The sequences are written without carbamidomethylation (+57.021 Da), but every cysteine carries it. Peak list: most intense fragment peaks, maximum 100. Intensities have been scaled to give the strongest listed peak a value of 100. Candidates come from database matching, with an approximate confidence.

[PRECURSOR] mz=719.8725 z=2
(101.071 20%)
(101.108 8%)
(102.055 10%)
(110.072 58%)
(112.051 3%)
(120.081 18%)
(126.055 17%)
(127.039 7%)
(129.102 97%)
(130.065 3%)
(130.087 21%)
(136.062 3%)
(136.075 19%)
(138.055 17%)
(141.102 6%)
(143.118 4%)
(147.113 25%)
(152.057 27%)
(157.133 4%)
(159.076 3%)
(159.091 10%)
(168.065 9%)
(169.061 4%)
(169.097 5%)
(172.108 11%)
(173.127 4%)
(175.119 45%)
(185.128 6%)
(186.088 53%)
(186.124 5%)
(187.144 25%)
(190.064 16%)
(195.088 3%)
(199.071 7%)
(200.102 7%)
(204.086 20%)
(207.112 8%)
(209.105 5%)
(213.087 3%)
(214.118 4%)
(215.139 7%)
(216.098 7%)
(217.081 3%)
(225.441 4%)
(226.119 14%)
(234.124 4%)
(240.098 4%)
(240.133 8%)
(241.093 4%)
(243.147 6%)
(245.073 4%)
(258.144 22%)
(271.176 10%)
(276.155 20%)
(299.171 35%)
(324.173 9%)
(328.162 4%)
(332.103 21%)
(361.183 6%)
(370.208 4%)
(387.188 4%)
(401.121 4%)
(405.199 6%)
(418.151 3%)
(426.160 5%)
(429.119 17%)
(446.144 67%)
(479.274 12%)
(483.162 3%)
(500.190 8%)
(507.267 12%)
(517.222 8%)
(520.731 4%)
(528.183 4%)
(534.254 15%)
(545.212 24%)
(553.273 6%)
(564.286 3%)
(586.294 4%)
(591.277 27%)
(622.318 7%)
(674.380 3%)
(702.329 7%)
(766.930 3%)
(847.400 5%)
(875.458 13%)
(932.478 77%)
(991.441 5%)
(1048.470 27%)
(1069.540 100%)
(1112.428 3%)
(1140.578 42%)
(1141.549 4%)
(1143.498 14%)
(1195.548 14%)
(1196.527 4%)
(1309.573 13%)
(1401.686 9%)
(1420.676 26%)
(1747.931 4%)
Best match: ANIAHGNSSIIADR, 99%
Bond coverage: 8 of 13
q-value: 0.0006
Measured neutral mass: 1437.730 Da
Termini: one end was not made by the enzyme
Peak labels: 110.072 immonium H, 169.061 b2-NH3, 175.119 y1, 186.088 b2, 271.176 a3, 299.171 b3, 361.183 y3, 370.208 b4, 479.274 a5, 507.267 b5, 564.286 b6, 674.380 y6, 875.458 y8, 932.478 y9, 1069.540 y10, 1140.578 y11

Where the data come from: Organism(s): Mus musculus. Enzymatic digestion was performed using trypsin. Note that the instrument was timsTOF. Where isotope peaks gave a fragment's charge, it was converted to its singly charged m/z.